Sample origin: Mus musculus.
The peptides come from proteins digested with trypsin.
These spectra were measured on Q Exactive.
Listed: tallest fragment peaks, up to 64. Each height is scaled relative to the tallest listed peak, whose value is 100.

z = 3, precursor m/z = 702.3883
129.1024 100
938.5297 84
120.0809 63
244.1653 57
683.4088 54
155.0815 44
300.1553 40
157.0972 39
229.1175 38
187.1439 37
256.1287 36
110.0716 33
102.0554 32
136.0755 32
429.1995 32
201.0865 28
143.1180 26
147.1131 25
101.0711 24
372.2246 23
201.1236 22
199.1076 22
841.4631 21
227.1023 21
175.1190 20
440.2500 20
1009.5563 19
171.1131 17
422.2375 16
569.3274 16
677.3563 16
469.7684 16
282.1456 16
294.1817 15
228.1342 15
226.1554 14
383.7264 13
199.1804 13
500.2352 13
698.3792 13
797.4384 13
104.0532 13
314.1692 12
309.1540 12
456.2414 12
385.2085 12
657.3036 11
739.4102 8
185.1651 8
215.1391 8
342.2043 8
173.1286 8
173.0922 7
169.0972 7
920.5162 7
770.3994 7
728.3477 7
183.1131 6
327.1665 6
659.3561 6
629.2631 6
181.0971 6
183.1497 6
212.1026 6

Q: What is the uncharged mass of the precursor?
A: Multiplying (m/z − 1.00728) by 3 gives a neutral mass of 2104.143 Da.

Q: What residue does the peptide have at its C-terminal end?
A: K (lysine).

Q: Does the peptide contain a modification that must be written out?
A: None to report.

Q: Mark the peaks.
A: y1 147.11, y2 244.17, y4 372.22, y7 683.41, y7^2 342.20, y10 938.53, y10^2 469.77, y11 1009.56, b2 157.10, b4 385.21, b6 569.33, b7 698.38, b8 797.44, y2-H2O 226.16, y8-H2O^2 383.73, y10-H2O 920.52, a2 129.10, int(PGT) 256.13, int(DLA) 300.16, int(LAE) 314.17, int(APGT) 327.17, int(DLAE) 429.20, int(PTIGA) 440.25, immonium E 102.06

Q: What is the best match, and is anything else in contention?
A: GVIDLAEVEAVAPGTPTIGAPK
Confidence in the match: 0.99
Other contenders: n/a

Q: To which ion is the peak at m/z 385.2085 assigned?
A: At m/z 385.2085 the ion is b4, which denotes the first 4 residues (GVID), charge 1+.

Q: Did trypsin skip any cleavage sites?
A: The peptide contains none.